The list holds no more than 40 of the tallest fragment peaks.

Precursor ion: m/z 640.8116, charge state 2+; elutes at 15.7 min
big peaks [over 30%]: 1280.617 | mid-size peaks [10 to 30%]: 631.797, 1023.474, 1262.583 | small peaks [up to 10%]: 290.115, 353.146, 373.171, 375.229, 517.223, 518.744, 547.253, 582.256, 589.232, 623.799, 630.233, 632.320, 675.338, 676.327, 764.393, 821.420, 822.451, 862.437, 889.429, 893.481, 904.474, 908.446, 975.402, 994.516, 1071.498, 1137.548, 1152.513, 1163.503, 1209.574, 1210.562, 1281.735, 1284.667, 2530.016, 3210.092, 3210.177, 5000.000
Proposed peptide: KEDSGPYESLR (prob. 0.99)
Modifications: none
Elemental formula: C54H85N15O21
Error: +3.3 ppm
Backbone bonds with an ion: 5 of 10
Stretches of unproven order: P6-R11
Explained peaks: 373.171: b3, 517.223: b5, 631.797: prec-H2O++, 764.393: y6, 821.420: y7, 908.446: y8, 975.402: b9-H2O, 1023.474: y9, 1152.513: y10, 1280.617: prec

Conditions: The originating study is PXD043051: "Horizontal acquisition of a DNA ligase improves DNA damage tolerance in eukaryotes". Species sampled: Adineta vaga. Sample details: material: whole animal soluble protein extract. Proteolysis was carried out with trypsin. Which instrument? timsTOF Pro.